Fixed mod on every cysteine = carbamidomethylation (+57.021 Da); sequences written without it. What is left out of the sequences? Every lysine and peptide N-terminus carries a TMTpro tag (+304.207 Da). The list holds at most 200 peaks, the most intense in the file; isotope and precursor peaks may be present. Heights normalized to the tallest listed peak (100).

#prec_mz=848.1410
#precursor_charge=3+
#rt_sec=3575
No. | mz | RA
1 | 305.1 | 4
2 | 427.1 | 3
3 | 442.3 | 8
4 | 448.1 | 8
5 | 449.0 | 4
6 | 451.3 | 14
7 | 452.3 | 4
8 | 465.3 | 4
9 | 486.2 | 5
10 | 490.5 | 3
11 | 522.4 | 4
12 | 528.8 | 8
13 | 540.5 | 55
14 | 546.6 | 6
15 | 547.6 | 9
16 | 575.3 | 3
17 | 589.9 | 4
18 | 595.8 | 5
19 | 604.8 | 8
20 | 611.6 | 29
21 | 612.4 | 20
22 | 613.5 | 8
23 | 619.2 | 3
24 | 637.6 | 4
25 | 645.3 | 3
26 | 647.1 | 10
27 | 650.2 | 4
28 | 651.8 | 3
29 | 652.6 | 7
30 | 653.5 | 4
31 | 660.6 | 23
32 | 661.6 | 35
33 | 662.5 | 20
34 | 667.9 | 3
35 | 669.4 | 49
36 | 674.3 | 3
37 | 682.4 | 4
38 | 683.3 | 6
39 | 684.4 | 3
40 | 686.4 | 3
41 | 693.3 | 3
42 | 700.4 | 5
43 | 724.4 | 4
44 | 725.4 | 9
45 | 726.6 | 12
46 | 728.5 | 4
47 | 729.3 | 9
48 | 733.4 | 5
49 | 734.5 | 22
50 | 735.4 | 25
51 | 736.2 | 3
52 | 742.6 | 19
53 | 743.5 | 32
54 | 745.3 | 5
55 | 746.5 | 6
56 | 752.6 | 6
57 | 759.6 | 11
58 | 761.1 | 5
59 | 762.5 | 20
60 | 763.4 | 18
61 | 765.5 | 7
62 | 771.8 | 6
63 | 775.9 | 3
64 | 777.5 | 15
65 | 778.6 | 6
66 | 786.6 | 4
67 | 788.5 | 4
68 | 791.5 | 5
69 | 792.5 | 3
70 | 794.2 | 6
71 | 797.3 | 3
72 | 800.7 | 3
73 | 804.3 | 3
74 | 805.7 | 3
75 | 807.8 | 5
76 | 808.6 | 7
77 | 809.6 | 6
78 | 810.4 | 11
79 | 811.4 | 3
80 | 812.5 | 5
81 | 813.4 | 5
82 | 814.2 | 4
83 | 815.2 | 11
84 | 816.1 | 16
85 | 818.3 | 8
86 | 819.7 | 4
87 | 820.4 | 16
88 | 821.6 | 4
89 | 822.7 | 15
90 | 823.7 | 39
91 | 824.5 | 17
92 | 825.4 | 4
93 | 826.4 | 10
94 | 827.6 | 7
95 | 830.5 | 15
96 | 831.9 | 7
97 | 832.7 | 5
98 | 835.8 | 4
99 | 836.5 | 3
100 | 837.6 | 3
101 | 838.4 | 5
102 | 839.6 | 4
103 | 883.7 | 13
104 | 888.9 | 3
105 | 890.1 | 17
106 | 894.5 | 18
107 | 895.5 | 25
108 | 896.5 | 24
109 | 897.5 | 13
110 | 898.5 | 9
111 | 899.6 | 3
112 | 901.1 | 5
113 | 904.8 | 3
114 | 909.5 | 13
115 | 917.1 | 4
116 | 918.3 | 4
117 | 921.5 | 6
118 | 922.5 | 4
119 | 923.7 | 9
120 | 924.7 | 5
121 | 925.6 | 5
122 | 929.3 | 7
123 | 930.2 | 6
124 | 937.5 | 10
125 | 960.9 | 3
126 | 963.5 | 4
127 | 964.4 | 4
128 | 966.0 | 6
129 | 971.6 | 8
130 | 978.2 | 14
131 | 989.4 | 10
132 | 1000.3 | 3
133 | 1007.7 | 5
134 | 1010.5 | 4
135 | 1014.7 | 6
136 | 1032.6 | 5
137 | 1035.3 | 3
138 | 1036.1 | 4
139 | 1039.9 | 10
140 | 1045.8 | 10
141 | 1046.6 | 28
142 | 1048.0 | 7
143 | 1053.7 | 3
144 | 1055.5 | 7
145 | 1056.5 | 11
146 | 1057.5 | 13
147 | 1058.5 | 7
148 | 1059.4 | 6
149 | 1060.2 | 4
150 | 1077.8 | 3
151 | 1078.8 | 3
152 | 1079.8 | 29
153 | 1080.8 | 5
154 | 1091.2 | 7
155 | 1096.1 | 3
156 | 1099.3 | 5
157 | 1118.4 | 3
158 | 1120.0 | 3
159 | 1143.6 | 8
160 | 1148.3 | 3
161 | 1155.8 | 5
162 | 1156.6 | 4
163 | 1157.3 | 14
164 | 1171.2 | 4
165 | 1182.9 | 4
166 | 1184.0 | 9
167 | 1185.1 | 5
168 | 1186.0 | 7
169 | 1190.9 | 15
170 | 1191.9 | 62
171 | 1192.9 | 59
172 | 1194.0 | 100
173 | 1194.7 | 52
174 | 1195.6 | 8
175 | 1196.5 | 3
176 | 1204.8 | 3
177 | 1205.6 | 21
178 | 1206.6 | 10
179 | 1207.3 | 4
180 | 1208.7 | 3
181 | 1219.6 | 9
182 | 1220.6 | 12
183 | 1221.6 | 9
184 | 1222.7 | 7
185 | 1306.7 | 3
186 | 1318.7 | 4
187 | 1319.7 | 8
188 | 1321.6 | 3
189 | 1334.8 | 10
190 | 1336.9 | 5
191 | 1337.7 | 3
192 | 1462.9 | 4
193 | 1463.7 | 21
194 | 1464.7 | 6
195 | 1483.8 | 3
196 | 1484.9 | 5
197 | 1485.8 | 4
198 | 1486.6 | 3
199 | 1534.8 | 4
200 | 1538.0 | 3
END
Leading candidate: CFITYTDEEPVKK (prob. 0.99)
PTMs: only the fixed ones; Chemical formula: C97[13C]21H187N19[15N]6O33S; Monoisotopic mass: 2541.3970 Da; Error: +1.6 ppm; Protein match: Heterogeneous nuclear ribonucleoprotein D-like (HNRNPDL, O14979); Residues: 277-289; Organism: Homo sapiens; Termini: one end was not made by the enzyme; Residues the ladder does not order: F2-I3, T6-D7, P10-V11
Identified fragments: y1 = 451.3 | y2 = 883.7 | y4 = 1079.8 | y4²⁺ = 540.5 | y5 = 1208.7 | y6²⁺ = 669.4 | y8²⁺ = 777.5 | y10²⁺ = 909.5 | y12²⁺ = 1039.9 | b1 = 465.3 | b3 = 725.4 | b4 = 826.4 | b5 = 989.4 | b7 = 1205.6 | b8 = 1334.8 | b9 = 1463.7 | b11²⁺ = 830.5 | b12²⁺ = 1046.6 | y5-NH3 = 1191.9 | y1 13C = 452.3 | y4 13C = 1080.8 | b7 13C = 1206.6 | b9 13C = 1464.7

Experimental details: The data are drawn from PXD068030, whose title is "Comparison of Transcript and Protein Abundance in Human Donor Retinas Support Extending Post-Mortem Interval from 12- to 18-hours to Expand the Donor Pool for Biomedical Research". The sample under study is from Homo sapiens. Experimental condition: material: retina (macular punch inferior to fovea); mixed in multiplex: post-mortem interval 12 h and 18 h, 7 donors; fraction: high pH fraction 30% acetonitrile. Proteolysis was carried out with trypsin. The mass spectrometer used was Orbitrap Eclipse, with CID as the fragmentation method. Fragments were measured at unit resolution, so match them within 0.5 m/z.